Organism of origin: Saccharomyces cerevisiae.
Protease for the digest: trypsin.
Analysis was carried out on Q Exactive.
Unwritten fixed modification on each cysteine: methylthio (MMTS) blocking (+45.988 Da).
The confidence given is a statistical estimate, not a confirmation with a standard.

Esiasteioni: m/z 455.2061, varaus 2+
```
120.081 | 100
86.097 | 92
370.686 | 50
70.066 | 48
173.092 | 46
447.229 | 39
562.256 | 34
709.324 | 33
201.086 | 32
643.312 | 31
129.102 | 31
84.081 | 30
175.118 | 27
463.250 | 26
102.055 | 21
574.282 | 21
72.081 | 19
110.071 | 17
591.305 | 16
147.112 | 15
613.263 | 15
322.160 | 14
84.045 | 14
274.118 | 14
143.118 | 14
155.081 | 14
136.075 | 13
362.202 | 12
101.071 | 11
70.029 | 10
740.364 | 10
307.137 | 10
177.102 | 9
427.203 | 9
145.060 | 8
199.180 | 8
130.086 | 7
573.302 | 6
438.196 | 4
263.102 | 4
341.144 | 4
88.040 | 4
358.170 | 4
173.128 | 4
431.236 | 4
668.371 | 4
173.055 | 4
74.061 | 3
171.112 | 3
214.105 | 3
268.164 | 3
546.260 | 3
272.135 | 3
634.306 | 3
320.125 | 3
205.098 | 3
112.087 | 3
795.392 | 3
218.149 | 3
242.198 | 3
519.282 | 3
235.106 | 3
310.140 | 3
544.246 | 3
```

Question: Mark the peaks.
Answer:
| m/z | ion |
|---|---|
| 175.118 | y1 |
| 447.229 | y4 |
| 562.256 | y5 |
| 709.324 | y6 |
| 201.086 | b2 |
| 272.135 | y2-NH3 |
| 544.246 | y5-H2O |
| 173.092 | a2 |
| 320.125 | int. FDG |
| 74.061 | imm T |
| 84.045 | imm E-H2O |
| 88.040 | imm D |
| 102.055 | imm E |
| 112.087 | imm R-NH3 |
| 120.081 | imm F |

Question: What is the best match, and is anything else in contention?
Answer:
#1 AEFDGTNR: 99%

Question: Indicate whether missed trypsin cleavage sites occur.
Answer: No missed sites.

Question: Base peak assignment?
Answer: The ion at m/z 120.081 is imm F, corresponding to the immonium ion of phenylalanine.

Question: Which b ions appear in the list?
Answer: b2.

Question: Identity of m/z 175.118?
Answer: What appears at m/z 175.118 is y1, namely the last residue (R), charge 1+.